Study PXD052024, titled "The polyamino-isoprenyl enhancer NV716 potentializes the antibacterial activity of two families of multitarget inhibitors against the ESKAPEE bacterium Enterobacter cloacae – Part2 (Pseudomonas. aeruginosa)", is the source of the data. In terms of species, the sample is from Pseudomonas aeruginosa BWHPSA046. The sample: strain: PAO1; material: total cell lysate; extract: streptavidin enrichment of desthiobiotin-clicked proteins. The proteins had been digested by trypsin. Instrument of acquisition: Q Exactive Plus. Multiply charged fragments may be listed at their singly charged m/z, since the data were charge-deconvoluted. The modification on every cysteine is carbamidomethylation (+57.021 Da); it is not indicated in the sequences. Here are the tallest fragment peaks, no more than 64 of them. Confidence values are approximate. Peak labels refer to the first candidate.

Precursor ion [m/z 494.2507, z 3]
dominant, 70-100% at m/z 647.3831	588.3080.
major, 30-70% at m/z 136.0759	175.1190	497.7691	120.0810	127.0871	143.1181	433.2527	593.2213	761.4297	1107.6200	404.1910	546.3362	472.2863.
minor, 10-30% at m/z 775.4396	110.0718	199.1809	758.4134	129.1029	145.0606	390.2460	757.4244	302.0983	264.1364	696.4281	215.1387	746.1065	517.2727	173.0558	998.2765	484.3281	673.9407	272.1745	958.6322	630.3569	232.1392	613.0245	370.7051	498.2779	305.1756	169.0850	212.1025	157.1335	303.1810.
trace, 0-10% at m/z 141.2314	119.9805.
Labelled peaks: 175.1190 is y1 +R, 433.2527 is y3 +K(+43.01)S, 546.3362 is y4 +L, 647.3831 is y5 +T, 775.4396 is y6 +Q, 173.0558 is b2 +DG, 302.0983 is b3 +E, 593.2213 is b5 +QY, 630.3569 is y5-NH3, 758.4134 is y6-NH3, 145.0606 is a2, 136.0759 is immonium Y
Shortlist: {"DGEQYIQTLK(+43.01)SR": 0.90}
Precursor mass error: -1.0 ppm
Matched intensity: 36%
Bonds covered: 8 of 11
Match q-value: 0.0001
Precursor neutral mass: 1479.730 Da